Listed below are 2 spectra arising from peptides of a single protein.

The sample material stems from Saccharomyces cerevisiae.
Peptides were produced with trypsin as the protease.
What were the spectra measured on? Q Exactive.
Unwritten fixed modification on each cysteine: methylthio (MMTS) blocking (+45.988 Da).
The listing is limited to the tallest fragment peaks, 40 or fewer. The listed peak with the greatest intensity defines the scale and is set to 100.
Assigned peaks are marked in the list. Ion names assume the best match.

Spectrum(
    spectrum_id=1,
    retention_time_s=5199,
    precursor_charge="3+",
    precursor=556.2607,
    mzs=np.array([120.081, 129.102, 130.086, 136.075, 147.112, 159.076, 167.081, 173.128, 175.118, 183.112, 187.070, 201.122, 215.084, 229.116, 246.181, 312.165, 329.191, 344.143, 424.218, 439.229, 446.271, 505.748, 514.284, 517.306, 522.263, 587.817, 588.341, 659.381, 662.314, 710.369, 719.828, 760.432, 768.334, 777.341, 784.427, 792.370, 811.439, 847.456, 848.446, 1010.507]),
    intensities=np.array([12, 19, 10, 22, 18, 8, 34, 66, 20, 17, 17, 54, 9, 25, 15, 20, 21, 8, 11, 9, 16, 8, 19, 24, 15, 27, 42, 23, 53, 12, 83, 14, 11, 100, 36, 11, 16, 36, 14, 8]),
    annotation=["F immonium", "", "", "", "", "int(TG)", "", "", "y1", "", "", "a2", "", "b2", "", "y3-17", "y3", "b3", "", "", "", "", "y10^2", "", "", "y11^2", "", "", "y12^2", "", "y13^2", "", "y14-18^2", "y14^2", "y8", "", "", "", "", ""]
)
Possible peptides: {"IDDCFSRPTTGVPGR": "99%"}

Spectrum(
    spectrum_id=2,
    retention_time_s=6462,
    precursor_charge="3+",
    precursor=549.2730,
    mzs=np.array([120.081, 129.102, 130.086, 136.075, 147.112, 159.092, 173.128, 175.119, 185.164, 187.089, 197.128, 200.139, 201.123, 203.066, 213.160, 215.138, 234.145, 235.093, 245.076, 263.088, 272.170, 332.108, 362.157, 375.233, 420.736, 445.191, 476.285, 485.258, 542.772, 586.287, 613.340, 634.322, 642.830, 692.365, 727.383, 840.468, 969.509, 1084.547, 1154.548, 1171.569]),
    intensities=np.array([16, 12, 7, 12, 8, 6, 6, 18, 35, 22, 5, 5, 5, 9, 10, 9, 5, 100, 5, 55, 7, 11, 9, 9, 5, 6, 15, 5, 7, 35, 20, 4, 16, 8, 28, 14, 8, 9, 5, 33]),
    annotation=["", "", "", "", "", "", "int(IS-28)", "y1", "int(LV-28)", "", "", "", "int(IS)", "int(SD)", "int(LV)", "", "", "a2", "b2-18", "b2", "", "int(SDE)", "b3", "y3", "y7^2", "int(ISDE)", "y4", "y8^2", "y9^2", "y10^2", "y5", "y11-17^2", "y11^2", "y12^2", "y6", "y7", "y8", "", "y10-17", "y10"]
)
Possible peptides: {"CLVISDELNHTSIR": "99%"}

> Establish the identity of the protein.
Serine palmitoyltransferase 2 (LCB2, P40970).

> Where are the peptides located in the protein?
IDDCFSRPTTGVPGR (118-132), CLVISDELNHTSIR (241-254).

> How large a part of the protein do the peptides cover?
Of the 561 residues in the protein, the peptides cover 29, or 5%.